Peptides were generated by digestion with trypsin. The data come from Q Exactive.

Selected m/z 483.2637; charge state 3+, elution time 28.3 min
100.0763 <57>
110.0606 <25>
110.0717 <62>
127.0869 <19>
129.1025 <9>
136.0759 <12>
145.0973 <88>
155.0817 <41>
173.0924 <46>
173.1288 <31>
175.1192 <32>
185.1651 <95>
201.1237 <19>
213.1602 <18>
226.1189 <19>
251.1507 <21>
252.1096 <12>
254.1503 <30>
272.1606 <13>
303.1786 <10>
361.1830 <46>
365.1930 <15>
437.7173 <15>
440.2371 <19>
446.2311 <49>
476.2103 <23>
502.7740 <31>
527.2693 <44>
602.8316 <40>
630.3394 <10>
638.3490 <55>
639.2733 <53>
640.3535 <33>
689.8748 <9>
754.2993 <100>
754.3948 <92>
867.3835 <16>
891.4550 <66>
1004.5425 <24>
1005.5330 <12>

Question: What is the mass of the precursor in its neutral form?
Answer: 1446.769 Da, from (m/z − 1.00728) × 3.

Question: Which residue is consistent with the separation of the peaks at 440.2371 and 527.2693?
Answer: Gap 87.0322: serine (S), residue mass 87.0320.

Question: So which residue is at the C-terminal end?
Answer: It is arginine (R).

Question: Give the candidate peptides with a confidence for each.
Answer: ATASILHNLSHQR (99%)

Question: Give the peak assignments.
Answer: 754.3948 y6+; 145.0973 a2+; 891.4550 y7+; 110.0717 imm. H; 638.3490 y11++; 446.2311 y7++; 173.0924 b2+; 527.2693 y4+; 155.0817 b2-H2O+; 602.8316 y10++; 640.3535 y5+; 175.1192 y1+; 173.1288 int. SI-CO; 502.7740 y8++; 254.1503 int. ASI-H2O; 1004.5425 y8+; 251.1507 int. LH; 201.1237 int. SI; 440.2371 y3+; 226.1189 b3-H2O+; 437.7173 y7-NH3++; 365.1930 int. LHN; 272.1606 int. ASI; 252.1096 int. HN; 303.1786 y2+

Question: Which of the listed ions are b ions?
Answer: b2.

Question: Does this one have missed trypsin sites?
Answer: No.